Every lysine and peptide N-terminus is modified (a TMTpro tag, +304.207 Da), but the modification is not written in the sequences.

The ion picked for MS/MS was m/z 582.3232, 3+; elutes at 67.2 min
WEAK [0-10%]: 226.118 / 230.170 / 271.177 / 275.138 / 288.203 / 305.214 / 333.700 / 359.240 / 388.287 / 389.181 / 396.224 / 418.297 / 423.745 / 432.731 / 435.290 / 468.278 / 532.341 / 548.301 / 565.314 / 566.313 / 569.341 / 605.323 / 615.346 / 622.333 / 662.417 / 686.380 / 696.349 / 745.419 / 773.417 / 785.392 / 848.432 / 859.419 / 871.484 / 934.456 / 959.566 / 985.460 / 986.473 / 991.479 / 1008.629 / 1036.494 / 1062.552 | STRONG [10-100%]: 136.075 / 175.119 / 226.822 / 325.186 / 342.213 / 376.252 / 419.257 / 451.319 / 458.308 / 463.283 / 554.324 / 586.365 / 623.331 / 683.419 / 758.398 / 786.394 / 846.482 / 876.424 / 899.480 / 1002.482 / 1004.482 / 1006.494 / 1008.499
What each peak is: 175.119 -> y1, 288.203 -> y2, 359.240 -> y3, 458.308 -> y4, 586.365 -> y5, 683.419 -> y6, 342.213 -> y6++, 846.482 -> y7, 423.745 -> y7++, 959.566 -> y8, 566.313 -> b3, 623.331 -> b4, 786.394 -> b5, 899.480 -> b6, 271.177 -> y2-NH3, 569.341 -> y5-NH3, 333.700 -> y6-NH3++, 548.301 -> b3-H2O, 605.323 -> b4-H2O, 758.398 -> a5, 871.484 -> a6, 226.118 -> PQ internal, 325.186 -> PQV internal, 389.181 -> YPQ internal, 396.224 -> PQVA internal, 136.075 -> imm(Y), 305.214 -> whole tag
Likeliest peptide: SSSGYLYPQVALR
ID confidence: 99%
Modifications: only the fixed ones
Chemical formula: C73[13C]7H126N18[15N]2O23
Precursor mass error: -0.1 ppm
Matched intensity: 56%
Backbone bonds with an ion: 10 of 12
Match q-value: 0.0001

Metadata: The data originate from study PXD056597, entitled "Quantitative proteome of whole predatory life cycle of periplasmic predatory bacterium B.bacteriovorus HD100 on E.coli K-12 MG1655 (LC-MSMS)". Source species: Bdellovibrio bacteriovorus HD100. Conditions of this sample: strain: HD100 and K-12 MG1655; material: cell pellet; genotype: wild type; medium: Ca/HEPES buffer. Digested with trypsin. The spectra were recorded on Orbitrap Fusion Lumos.